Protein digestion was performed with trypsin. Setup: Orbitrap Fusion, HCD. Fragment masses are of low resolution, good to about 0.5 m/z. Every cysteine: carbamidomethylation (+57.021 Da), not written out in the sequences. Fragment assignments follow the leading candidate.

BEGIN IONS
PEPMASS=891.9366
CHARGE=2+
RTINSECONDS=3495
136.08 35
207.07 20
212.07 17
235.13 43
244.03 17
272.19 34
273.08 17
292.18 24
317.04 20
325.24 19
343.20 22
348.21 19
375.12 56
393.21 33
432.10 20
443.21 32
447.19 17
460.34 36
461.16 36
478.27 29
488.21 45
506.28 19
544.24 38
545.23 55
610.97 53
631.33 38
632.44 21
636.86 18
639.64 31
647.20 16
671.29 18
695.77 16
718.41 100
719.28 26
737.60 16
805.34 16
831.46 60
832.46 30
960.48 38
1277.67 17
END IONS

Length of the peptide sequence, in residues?
Its length is 18 residues.

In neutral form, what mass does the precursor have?
It comes to 1781.859 Da, via (m/z − 1.00728) × 2.

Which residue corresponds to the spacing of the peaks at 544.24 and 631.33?
Observed difference: 87.09. Matching residue: serine (S). Residue mass: 87.03.

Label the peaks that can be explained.
a2 207.07 | b2 235.13 | y2 272.19 | b3 292.18 | b4-H2O 375.12 | b4 393.21 | a5 478.27 | b5-H2O 488.21 | b5 506.28 | y6 544.24 | b6-H2O 545.23 | y12^2 610.97 | y7 631.33 | y7 13C 632.44 | y13^2 639.64 | y14^2 695.77 | y8 718.41 | y8 13C 719.28 | y15-H2O^2 737.60 | b8-H2O 805.34 | y9 831.46 | y9 13C 832.46 | y10 960.48 | y13 1277.67

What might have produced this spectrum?
- YAGTLGPYELSSGGGTPR, probability 99%

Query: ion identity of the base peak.
That peak, m/z 718.41, is y8: the last 8 residues (SSGGGTPR), charge 1+.

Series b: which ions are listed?
b2, b3, b4 and b5.